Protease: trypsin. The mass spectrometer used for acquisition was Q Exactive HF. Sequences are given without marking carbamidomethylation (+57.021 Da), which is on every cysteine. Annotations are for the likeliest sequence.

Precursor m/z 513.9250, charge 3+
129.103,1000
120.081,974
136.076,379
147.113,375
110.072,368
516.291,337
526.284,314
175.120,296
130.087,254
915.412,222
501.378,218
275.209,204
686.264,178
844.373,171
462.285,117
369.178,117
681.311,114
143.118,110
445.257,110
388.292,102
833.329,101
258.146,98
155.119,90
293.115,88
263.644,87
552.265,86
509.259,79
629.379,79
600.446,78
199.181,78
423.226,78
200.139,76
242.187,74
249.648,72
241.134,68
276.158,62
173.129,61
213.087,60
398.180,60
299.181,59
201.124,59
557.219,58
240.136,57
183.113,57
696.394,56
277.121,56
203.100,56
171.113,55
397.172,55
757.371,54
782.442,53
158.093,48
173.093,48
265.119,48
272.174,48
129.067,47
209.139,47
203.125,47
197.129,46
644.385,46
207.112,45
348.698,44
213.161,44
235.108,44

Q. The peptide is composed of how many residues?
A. Length: 12 residues.

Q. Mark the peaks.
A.
| m/z | ion |
|---|---|
| 110.072 | immonium H |
| 120.081 | immonium F |
| 129.103 | y1-H2O+ |
| 130.087 | y1-NH3+ |
| 136.076 | immonium Y |
| 143.118 | int(VA-CO) |
| 147.113 | y1+ |
| 171.113 | int(VA) |
| 207.112 | int(AY-CO) |
| 235.108 | int(AY) |
| 242.187 | b2+ |
| 258.146 | y2-H2O+ |
| 263.644 | b4++ |
| 265.119 | int(YE-CO) |
| 276.158 | y2+ |
| 277.121 | int(EF) |
| 293.115 | int(YE) |
| 348.698 | b6++ |
| 423.226 | y3+ |
| 462.285 | b4-CH4SO+ |
| 509.259 | b4-NH3+ |
| 526.284 | b4+ |
| 552.265 | y4+ |
| 681.311 | y5+ |
| 696.394 | b6+ |
| 844.373 | y6+ |
| 915.412 | y7+ |

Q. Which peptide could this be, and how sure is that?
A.
  KLM(+15.99)HVAYEEFEK, probability 99%

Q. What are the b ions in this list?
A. b2, b4 and b6.

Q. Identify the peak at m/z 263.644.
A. It is b4++ at m/z 263.644: the first 4 residues (KLMH), charge 2+.